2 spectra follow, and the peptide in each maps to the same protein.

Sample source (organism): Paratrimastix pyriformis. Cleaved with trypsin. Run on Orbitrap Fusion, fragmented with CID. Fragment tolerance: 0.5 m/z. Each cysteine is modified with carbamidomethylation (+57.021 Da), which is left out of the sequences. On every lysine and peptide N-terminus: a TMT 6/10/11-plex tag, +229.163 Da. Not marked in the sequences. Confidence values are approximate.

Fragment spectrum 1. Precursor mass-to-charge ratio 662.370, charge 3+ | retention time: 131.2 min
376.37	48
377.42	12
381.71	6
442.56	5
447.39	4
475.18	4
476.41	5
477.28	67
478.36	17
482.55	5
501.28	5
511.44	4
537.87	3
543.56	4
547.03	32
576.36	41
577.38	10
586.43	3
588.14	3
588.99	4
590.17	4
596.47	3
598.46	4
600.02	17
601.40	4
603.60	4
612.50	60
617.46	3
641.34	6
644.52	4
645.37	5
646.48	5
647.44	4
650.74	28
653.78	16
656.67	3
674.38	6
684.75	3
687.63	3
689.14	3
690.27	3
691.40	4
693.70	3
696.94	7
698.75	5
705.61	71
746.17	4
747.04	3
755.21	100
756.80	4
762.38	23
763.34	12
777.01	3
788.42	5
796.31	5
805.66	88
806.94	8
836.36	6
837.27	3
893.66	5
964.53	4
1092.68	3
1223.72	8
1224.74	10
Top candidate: ASLSTFQQMWVTK (0.99)
What each peak is:
376.37,y1
377.42,y1 13C
477.28,y2
478.36,y2 13C
501.28,b3
511.44,y6 2+
547.03,b8 2+
576.36,y3
577.38,y3 13C
612.50,b9 2+
705.61,b10 2+
755.21,b11 2+
762.38,y4
763.34,y4 13C
805.66,b12 2+
836.36,b6
837.27,b6 13C
964.53,b7
1092.68,b8
1223.72,b9

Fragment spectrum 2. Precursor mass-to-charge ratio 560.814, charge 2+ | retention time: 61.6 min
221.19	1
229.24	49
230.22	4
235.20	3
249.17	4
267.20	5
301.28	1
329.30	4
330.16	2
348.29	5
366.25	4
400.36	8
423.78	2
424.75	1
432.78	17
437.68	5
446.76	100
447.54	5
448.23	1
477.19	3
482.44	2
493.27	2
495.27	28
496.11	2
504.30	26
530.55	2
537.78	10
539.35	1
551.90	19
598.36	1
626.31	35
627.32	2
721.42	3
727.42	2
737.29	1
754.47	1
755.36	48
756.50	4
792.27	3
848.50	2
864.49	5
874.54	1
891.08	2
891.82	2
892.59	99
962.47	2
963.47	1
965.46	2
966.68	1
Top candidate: VAPEEHPI (0.99)
What each peak is:
229.24,y2
329.30,b1
348.29,y3-H2O
366.25,y3
400.36,b2
446.76,b6 2+
477.19,y4-H2O
495.27,y4
496.11,y4 13C
551.90,precursor-H2O 2+
626.31,b4
627.32,b4 13C
721.42,y6
727.42,a5
755.36,b5
756.50,b5 13C
864.49,a6
892.59,b6

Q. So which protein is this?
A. Actin 2 (PAPYR_5869, A0ABQ8UGT6).

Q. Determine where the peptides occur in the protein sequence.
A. VAPEEHPI (183-190), ASLSTFQQMWVTK (434-446).

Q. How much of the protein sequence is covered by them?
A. They cover 21 of 462 residues (5%).